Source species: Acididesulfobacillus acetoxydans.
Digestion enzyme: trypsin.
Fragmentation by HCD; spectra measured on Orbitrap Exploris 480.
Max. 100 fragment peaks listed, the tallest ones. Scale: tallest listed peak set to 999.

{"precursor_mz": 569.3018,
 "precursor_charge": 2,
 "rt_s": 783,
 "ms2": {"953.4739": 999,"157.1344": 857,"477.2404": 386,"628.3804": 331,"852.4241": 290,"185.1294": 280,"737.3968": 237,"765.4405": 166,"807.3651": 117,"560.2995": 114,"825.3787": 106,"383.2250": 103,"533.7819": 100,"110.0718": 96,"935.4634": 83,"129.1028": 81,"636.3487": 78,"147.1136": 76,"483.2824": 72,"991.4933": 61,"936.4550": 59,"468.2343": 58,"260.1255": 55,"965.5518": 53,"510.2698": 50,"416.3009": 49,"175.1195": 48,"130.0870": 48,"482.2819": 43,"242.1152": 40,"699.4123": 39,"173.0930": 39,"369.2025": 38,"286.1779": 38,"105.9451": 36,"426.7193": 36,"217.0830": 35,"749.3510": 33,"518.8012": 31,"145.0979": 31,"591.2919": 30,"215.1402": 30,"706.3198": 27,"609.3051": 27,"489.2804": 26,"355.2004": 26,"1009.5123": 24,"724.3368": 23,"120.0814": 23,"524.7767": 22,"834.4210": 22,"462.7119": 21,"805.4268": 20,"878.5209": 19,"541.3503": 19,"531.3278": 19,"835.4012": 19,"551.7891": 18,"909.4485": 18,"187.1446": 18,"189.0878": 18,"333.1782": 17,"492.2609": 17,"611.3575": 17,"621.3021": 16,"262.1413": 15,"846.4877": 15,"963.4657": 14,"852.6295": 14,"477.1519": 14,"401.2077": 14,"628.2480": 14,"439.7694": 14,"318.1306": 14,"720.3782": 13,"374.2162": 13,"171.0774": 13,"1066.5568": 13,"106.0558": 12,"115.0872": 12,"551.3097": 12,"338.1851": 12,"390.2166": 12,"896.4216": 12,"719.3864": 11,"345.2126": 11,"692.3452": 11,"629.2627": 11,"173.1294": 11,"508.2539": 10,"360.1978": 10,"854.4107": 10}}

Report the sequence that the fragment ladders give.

The 2+ precursor ion, m/z 569.3018, has neutral mass 1136.589 Da.

y series, reading in from the C-terminus, initial value water plus a proton (19.018):
y1 147.1136: +128.0958 = K
y2 262.1413: +115.0277 = D
y3 333.1782: +71.0369 = A
y4 489.2804: +156.1022 = R
y5 636.3487: +147.0683 = F
y6 737.3968: +101.0481 = T
y7 852.4241: +115.0273 = D
y8 953.4739: +101.0498 = T
y9 1066.5568: +113.0829 = L/I
Spacing between the final y ion and MH+: 71.04 = A

The b-ion series, read from the N-terminus, with a start of 1.007 (one proton):
b2 185.1294: +184.1221 = maybe A + L/I; order not shown
b3 286.1779: +101.0485 = T
b4 401.2077: +115.0298 = D
b 805.4268: +404.2191 = a stretch that the mass alone does not identify
b 991.4933: +186.0665 = maybe W, or A + D, or E + G; order not shown
How far from the last b ion to MH+ minus water? 128.09 = K

Peptide matched to the spectrum: AITDTFRADK, computed mass 1136.583 Da. Caveat: nothing in these steps tells L from I.

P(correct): 99%
Fragment ions: y8 (953.4739), a2 (157.1344), y8++ (477.2404), y7 (852.4241), b2 (185.1294), y6 (737.3968), parent-H2O++ (560.2995), y9++ (533.7819), y8-H2O (935.4634), y1-H2O (129.1028), y5 (636.3487), y1 (147.1136), b9 (991.4933), y8-NH3 (936.4550), y8-H2O++ (468.2343), y1-NH3 (130.0870), y6++ (369.2025), b3 (286.1779), y7++ (426.7193), int(TD) (217.0830), int(IT) (215.1402), y4 (489.2804), imm(F) (120.0814), y9-H2O++ (524.7767), y7-H2O (834.4210), b7 (805.4268), y7-NH3 (835.4012), int(IT-CO) (187.1446), int(TD-CO) (189.0878), y3 (333.1782), y2 (262.1413), b4 (401.2077), int(TDT) (318.1306), y6-NH3 (720.3782), y9 (1066.5568), y6-H2O (719.3864), y6-H2O++ (360.1978)